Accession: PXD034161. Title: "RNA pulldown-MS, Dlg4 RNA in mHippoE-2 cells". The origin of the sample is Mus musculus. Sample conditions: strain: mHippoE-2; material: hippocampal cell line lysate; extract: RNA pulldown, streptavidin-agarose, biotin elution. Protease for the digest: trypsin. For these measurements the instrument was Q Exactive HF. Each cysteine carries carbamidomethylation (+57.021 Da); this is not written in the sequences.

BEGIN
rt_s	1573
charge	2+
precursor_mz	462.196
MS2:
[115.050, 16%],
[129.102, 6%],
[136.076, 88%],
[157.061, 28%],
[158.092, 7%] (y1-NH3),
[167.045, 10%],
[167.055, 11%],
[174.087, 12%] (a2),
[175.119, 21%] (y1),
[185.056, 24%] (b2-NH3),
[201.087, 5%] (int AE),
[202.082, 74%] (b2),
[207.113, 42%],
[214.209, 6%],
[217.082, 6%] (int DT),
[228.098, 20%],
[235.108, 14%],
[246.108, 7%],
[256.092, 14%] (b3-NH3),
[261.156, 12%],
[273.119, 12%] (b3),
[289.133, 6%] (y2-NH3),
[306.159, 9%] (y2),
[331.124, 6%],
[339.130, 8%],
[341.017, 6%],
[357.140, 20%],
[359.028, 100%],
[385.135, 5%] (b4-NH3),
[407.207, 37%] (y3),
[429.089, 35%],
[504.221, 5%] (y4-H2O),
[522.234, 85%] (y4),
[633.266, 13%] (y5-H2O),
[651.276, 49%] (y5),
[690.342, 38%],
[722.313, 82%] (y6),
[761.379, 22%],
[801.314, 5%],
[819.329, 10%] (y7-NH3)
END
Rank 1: SNAEDTMR
ID confidence: 99%
Modified residues: none | Chemical formula: C34H58N12O16S | Matched intensity: 49% | Bond coverage: 6 of 7 | From protein: Plectin (Plec, Q9QXS1) | Residues: 2098-2105 | Protein's organism: Mus musculus | Neutral mass: 922.377 Da